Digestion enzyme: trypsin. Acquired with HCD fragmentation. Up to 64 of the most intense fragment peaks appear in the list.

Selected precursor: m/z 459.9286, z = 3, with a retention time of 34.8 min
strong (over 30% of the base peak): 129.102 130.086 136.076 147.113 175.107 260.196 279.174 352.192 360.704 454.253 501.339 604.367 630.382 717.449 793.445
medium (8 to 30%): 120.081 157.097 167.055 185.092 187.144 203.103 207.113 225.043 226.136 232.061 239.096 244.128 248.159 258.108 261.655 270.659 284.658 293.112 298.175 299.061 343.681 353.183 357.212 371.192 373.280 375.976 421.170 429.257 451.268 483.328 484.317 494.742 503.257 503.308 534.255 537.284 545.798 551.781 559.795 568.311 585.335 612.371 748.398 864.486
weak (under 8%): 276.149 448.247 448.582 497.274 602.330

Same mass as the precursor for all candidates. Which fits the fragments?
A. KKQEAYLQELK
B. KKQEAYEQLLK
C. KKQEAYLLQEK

Answer B: KKQEAYEQLLK.

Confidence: firm, 99%
Marked peaks: 136.076 Y immonium, 630.382 y5, 130.086 y1-NH3, 793.445 y6, 147.113 y1, 129.102 b2^2, 501.339 y4, 454.253 prec-NH3^3, 260.196 y2, 612.371 y5-H2O, 484.317 y4-NH3, 373.280 y3, 503.257 b8^2, 258.108 internal QE, 371.192 internal EQL, 284.658 b5-NH3^2, 568.311 b5-NH3, 353.183 internal EQL-H2O, 483.328 y4-H2O, 585.335 b5, 494.742 b8-NH3^2, 421.170 internal YEQ, 187.144 y3^2, 293.112 internal YE, 559.795 b9^2, 534.255 internal YEQL, 864.486 y7, 748.398 b6